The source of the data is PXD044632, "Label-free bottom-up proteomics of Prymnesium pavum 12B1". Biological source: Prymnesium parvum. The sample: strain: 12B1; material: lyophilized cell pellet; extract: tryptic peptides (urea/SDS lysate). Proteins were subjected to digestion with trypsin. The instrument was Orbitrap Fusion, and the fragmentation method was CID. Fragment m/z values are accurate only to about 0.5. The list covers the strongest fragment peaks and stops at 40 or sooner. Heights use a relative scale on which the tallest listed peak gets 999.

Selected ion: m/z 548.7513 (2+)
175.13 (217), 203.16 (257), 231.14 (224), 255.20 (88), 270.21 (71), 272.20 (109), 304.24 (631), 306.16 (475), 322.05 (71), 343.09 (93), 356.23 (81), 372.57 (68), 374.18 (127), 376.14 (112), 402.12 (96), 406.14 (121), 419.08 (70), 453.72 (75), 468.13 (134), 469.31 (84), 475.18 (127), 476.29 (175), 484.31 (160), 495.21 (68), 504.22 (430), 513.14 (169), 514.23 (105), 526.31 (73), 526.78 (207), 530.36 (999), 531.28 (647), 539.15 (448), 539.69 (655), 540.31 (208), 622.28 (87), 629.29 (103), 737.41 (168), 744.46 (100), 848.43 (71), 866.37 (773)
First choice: VMEDSEMKK
Assignment confidence: secure, 99%
Chemical formula: C44H77N11O17S2
Error: -5.5 ppm
Explained intensity: 29%
Bonds covered: 4 of 8
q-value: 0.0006
Explained peaks:
203.16: a2
231.14: b2
343.09: b3-NH3
406.14: y3
475.18: b4
539.69: precursor-H2O(2+)
622.28: y5
737.41: y6
848.43: y7-H2O
866.37: y7